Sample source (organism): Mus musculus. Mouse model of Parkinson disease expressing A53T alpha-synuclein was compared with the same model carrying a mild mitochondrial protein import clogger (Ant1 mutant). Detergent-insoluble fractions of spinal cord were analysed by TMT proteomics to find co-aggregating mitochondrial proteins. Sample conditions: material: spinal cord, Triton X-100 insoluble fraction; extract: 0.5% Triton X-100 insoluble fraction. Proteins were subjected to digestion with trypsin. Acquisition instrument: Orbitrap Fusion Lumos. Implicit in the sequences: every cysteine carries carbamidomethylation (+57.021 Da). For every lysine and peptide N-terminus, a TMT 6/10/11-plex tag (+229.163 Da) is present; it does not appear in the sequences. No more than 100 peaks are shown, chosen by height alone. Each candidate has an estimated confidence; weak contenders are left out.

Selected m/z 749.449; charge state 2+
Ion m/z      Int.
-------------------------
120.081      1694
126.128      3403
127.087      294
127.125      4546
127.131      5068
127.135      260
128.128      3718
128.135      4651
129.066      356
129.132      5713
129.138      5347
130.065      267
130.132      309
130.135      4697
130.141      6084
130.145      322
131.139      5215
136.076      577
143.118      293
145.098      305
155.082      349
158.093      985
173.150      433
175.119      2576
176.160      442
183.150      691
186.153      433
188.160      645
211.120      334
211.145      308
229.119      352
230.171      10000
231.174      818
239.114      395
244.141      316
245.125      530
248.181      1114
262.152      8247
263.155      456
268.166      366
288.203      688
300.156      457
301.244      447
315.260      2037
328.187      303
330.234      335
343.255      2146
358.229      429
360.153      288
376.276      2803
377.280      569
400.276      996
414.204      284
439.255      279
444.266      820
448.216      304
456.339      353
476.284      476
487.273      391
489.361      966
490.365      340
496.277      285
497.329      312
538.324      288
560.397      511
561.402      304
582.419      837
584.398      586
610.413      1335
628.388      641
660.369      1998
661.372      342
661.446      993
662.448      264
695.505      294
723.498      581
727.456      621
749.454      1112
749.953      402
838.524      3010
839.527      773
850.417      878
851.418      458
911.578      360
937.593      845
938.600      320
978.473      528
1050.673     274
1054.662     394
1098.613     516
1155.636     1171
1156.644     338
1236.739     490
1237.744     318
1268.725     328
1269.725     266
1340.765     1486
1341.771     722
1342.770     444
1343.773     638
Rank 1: LGPLLDVLADSR
Estimated probability: 99%
Mods: only the fixed ones | Theoretical neutral mass: 1496.8765 Da | Explained intensity: 77% | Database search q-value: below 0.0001 | Protein's organism: Mus musculus | Order not shown by the fragments: A9-D10
Peak annotations: 175.12 (y1+ +R), 262.15 (y2+ +S), 448.22 (y4+ +AD), 660.37 (y6+ +VL), 1098.61 (y10+), 1155.64 (y11+ +G), 343.26 (b1+ +L), 400.28 (b2+ +G), 497.33 (b3+ +P), 610.41 (b4+ +L), 723.50 (b5+ +L), 838.52 (b6+ +D), 937.59 (b7+ +V), 1050.67 (b8+ +L), 1236.74 (b10+ +AD), 158.09 (y1-NH3+), 244.14 (y2-H2O+), 245.13 (y2-NH3+), 360.15 (y3-NH3+), 315.26 (a1+), 582.42 (a4+), 695.51 (a5+), 127.09 (int GP-CO), 155.08 (int GP), 183.15 (int PL-CO), 211.15 (int PL), 229.12 (int LD), 268.17 (int GPL), 300.16 (int LAD), 328.19 (int LDV), 439.26 (int PLLD), 538.32 (int PLLDV), 230.17 (cleaved tag), 126.13 (reporter), 127.13 (reporter), 127.13 (reporter), 127.14 (reporter), 128.13 (reporter), 128.14 (reporter), 129.13 (reporter), 129.14 (reporter), 130.13 (reporter), 130.14 (reporter), 130.14 (reporter), 130.15 (reporter), 131.14 (reporter), 231.17 (cleaved tag M+1), 263.16 (y2+ M+1), 661.37 (y6+ M+1), 839.53 (b6+ M+1), 938.60 (b7+ M+1), 1156.64 (y11+ M+1), 1237.74 (b10+ M+1)